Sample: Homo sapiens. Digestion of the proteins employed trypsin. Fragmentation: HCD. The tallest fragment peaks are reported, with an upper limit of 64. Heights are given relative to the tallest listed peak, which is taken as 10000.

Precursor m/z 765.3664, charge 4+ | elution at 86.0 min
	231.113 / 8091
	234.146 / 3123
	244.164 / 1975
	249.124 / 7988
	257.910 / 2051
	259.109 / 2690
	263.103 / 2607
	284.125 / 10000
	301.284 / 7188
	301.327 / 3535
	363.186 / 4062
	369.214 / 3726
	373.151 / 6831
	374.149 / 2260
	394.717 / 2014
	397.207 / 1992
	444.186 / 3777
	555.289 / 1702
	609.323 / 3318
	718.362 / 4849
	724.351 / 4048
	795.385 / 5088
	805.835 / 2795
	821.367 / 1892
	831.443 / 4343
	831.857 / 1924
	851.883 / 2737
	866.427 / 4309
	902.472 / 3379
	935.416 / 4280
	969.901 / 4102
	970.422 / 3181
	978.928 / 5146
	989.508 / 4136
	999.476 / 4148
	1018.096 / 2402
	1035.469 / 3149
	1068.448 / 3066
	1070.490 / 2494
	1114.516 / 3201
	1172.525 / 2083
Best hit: EEEGSANRRPEDQELESLSAIEAELEK
Conf.: 0.60
Neutral mass: 3057.436 Da
Matched peaks: 718.36 (y6); 805.84 (b14-NH3++); 831.44 (y7); 902.47 (y8); 935.42 (b16++); 970.42 (b17-NH3++); 978.93 (b17++); 989.51 (y9); 1035.47 (b18++); 1070.49 (b19-NH3++); 1114.52 (b20++)